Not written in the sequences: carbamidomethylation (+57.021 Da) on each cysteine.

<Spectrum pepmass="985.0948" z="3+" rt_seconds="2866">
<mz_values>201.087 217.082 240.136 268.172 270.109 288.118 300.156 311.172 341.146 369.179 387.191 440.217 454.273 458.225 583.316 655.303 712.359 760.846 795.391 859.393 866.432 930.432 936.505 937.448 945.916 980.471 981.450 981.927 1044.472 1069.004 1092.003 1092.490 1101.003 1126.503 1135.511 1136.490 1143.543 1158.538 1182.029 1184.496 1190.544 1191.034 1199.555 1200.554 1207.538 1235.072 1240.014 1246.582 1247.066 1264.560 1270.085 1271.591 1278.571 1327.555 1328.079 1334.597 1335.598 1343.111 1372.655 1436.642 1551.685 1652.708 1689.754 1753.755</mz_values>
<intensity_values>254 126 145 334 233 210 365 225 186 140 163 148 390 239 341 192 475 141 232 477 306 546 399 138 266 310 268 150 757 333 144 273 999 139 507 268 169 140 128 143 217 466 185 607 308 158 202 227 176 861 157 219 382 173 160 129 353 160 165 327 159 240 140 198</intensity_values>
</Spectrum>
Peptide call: VAESAQS(+79.97)PAAAHTTDTAGYNAM(+15.99)EESVSR(+6.02)
Match probability: 0.99
Formula: C110[13C]6H184N35O51PS; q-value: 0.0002; From protein: Breast cancer type 1 susceptibility protein (BRCA1, P38398); Location: 1607-1634; Protein's organism: Homo sapiens; Precursor neutral mass: 2952.263 Da
Identified fragments:
  1101.00 y21^2+
  1264.56 y11
  1044.47 y9
  1200.55 y11-64
  930.43 y8
  1135.51 y22-98^2+
  859.39 y7
  712.36 y6
  454.27 y4
  1278.57 y25-98^2+
  300.16 b3
  1335.60 y12
  583.32 y5
  268.17 y2
  1069.00 y21-64^2+
  1436.64 y13
  980.47 y9-64
  1207.54 y10
  866.43 y8-64
  1092.49 y21-17^2+
  945.92 y17^2+
  201.09 internal-AE
  1652.71 y15
  458.23 b5
  270.11 internal-AES-18
  795.39 y7-64
  311.17 internal-PAAA
  1271.59 y12-64
  288.12 internal-AES
  1240.01 y23-17^2+
  1753.76 y16
  655.30 b7-98
  1327.56 y25^2+
  1143.54 y10-64
  1372.66 y13-64
  387.19 b4
  1551.69 y14
  440.22 b5-18
  240.14 internal-PAA
  1092.00 y21-18^2+
  1184.50 y22^2+
  760.85 b16-98^2+
  369.18 b4-18
  217.08 internal-ES

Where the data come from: The biological material was derived from Homo sapiens. Cleavage enzyme: trypsin. Mass spectrometer: Q Exactive HF-X. Fragmentation method: HCD.